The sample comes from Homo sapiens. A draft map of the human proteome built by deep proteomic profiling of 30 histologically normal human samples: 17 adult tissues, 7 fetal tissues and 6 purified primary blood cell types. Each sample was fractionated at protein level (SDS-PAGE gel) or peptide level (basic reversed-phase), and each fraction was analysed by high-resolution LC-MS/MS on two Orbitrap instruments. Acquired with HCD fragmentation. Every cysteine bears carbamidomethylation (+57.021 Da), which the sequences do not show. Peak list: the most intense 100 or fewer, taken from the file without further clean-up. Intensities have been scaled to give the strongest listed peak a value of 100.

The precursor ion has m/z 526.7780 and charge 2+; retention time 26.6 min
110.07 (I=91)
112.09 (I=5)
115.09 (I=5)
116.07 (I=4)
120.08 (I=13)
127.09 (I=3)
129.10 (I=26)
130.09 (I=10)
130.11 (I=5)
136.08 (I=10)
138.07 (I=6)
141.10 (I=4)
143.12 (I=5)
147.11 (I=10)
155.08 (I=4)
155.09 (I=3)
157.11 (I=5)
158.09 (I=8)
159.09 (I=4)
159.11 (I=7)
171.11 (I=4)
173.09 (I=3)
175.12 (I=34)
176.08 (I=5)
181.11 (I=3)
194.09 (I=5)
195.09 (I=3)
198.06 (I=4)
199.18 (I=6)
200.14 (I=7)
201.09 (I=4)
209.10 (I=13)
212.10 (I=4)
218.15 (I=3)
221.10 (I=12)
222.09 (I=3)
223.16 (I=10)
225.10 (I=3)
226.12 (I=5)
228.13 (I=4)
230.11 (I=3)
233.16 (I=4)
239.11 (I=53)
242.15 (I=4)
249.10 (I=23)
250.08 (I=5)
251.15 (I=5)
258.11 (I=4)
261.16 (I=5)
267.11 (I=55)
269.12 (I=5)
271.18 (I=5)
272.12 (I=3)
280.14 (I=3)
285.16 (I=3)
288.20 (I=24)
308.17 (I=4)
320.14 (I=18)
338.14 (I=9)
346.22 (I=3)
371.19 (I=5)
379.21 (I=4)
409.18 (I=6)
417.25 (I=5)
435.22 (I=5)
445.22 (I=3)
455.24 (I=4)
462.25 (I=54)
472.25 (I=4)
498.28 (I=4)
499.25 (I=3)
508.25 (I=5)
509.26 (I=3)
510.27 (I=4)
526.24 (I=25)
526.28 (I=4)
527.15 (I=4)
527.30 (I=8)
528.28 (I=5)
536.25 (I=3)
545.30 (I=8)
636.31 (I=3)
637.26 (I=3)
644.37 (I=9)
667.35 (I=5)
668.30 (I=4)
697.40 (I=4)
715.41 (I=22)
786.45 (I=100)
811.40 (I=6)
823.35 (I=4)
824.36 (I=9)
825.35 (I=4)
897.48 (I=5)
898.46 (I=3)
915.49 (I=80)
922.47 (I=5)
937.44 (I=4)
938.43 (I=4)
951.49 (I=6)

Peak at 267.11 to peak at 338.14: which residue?
The step is 71.03; alanine (A) has residue mass 71.04 and matches it.

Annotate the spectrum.
175.12 [y1]; 288.20 [y2]; 417.25 [y3]; 545.30 [y4]; 644.37 [y5]; 715.41 [y6]; 786.45 [y7]; 915.49 [y8]; 267.11 [b2]; 338.14 [b3]; 409.18 [b4]; 508.25 [b5]; 636.31 [b6]; 157.11 [y1-H2O]; 158.09 [y1-NH3]; 271.18 [y2-NH3]; 527.30 [y4-H2O]; 697.40 [y6-H2O]; 897.48 [y8-H2O]; 898.46 [y8-NH3]; 249.10 [b2-H2O]; 320.14 [b3-H2O]; 239.11 [a2]; 143.12 [internal AV-CO]; 171.11 [internal AV]; 173.09 [internal EA-CO]; 200.14 [internal VQ-CO]; 201.09 [internal EA]; 228.13 [internal VQ]; 230.11 [internal QE-CO]; 242.15 [internal AAV]; 258.11 [internal QE]; 272.12 [internal EAA]; 371.19 [internal QEL]; 110.07 [immonium H]; 112.09 [immonium R-NH3]

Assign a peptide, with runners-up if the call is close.
HEAAVQELR
Confidence: 99%

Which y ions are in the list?
y1, y2, y3, y4, y5, y6, y7 and y8.

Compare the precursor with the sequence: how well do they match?
Calculation gives m/z 526.7778, hence an error of +0.4 ppm.